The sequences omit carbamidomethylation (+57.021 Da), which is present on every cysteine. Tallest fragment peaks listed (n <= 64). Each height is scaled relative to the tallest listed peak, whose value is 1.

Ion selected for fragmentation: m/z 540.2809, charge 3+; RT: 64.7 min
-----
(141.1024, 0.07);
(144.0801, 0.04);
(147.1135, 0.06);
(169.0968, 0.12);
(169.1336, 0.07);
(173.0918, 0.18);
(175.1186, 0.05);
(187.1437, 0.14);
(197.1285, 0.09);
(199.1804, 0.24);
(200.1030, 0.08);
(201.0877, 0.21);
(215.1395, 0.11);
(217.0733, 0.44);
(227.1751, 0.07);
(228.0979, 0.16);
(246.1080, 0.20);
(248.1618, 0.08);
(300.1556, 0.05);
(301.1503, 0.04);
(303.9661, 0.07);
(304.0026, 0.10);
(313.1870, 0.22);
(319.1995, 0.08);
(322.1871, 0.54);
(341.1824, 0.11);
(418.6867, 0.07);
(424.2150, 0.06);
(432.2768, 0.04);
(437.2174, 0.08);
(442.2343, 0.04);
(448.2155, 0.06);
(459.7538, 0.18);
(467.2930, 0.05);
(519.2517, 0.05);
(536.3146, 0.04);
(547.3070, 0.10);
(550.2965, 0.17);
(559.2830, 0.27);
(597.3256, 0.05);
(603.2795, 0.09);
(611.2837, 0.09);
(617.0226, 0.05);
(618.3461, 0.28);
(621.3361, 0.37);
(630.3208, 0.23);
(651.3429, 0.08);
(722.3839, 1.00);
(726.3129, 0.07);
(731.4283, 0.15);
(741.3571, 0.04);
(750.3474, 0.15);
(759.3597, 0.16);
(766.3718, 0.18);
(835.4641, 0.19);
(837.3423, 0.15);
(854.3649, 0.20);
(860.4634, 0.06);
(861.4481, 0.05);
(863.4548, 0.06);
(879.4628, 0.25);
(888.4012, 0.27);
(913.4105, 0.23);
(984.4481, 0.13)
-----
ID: RSLSDAEELADLATK
ID confidence: high
PTMs: none
Calculated mass: 1617.8210 Da
Precursor mass error: -0.1 ppm
Intensity explained: 22%
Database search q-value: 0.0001
Protein's organism: Danio rerio
Precursor neutral mass: 1617.821 Da
Explained peaks: 147.1135: y1+ | 248.1618: y2+ | 319.1995: y3+ | 432.2768: y4+ | 547.3070: y5+ | 618.3461: y6+ | 731.4283: y7+ | 860.4634: y8+ | 559.2830: b5+ | 630.3208: b6+ | 759.3597: b7+ | 888.4012: b8+ | 741.3571: b7-H2O+ | 984.4481: b9-NH3+ | 300.1556: internal-LAD
Looks chimeric with: SGTITALDFR (2+, m/z 540.79): 175.1186: y1+ | 246.1080: b3+ | 322.1871: y2+ | 550.2965: y4+ | 621.3361: y5+ | 722.3839: y6+ | 835.4641: y7+

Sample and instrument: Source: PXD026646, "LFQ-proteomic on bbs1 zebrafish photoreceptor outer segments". Sample species: Danio rerio. Conditions of this sample: material: photoreceptor outer segments (retina); genotype: bbs1 knockout; time: adult, 5 months; extract: sucrose gradient enriched outer segments. Peptides were produced with trypsin as the protease. Tandem mass spectra were obtained on Q Exactive HF by means of HCD fragmentation.